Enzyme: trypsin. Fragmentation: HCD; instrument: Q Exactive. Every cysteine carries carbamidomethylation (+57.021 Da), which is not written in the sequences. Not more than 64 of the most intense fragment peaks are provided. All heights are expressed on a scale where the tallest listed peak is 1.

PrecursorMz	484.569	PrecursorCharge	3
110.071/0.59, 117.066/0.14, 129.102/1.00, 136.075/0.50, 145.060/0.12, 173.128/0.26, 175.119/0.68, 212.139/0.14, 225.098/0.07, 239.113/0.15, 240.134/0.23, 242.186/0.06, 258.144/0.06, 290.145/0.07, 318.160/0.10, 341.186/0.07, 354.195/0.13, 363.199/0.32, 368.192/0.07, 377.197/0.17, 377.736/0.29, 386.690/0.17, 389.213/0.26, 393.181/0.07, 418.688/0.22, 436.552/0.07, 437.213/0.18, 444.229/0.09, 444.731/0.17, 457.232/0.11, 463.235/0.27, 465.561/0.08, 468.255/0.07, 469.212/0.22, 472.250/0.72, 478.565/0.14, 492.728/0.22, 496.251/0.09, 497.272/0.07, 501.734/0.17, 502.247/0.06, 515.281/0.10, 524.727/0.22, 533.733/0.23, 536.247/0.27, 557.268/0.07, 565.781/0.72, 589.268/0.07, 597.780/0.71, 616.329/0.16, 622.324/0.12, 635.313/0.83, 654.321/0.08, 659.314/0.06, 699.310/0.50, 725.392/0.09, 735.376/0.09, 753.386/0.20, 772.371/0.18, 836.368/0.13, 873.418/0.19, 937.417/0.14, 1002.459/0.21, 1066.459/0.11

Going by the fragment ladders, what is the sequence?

Precursor m/z 484.569, charge 3+, neutral mass 1450.685 Da.

From a start of water plus a proton (19.018), the y ions read from the C-terminal end:
y1 175.119: +156.101 = R
y2 290.145: +115.026 = D
y3 389.213: +99.068 = V
y4 536.247: +147.034 = M(+15.99)
y5 699.310: +163.063 = Y
y6 836.368: +137.058 = H
y7 937.417: +101.049 = T
y8 1066.459: +129.042 = E
Last y ion to MH+: 385.23 = an unread stretch

b series | from N-terminus | start H+ (1.007):
b2 145.060: +144.053 = a gap that may be G + S (this step gives no order)
b3 258.144: +113.084 = L/I
b5 515.281: +257.137 = a gap that may be E + K, or R + T (this step gives no order)
b6 616.329: +101.048 = T
b7 753.386: +137.057 = H

Between the cleavages of b 258.144 and y 1066.459, by the precursor mass: 128.10 = K

These singly charged ions give only part of the sequence: [144.053]LKETHYM(+15.99)VDR. L is written for L/I.

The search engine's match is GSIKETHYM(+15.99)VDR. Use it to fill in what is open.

The gap of 144.053 is GS, calculated 144.053.
The whole peptide comes to 1450.687 Da, against 1450.685 measured.

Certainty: 99%
Fragment assignments:
* 635.313 = y5-CH4SO
* 472.250 = y4-CH4SO
* 565.781 = y9-CH4SO++
* 597.780 = y9++
* 175.119 = y1
* 110.071 = imm H
* 136.075 = imm Y
* 699.310 = y5
* 536.247 = y4
* 463.235 = precursor-CH4SO+++
* 389.213 = y3
* 533.733 = y8++
* 240.134 = b3-H2O
* 469.212 = y7++
* 524.727 = y8-H2O++
* 418.688 = y6++
* 1002.459 = y8-CH4SO
* 753.386 = b7
* 873.418 = y7-CH4SO
* 437.213 = y7-CH4SO++
* 772.371 = y6-CH4SO
* 377.197 = b7++
* 501.734 = y8-CH4SO++
* 386.690 = y6-CH4SO++
* 616.329 = b6
* 239.113 = int TH
* 478.565 = precursor-H2O+++
* 117.066 = a2
* 937.417 = y7
* 836.368 = y6
* 145.060 = b2
* 622.324 = y10-CH4SO++
* 1066.459 = y8
* 515.281 = b5
* 496.251 = int KETH
* 735.376 = b7-H2O
* 725.392 = a7
* 654.321 = y10++
* 465.561 = y11+++
* 436.552 = y10+++
* 589.268 = y9-NH3++
* 290.145 = y2
* 497.272 = b5-H2O
* 368.192 = b7-H2O++
* 258.144 = b3
* 242.186 = int IK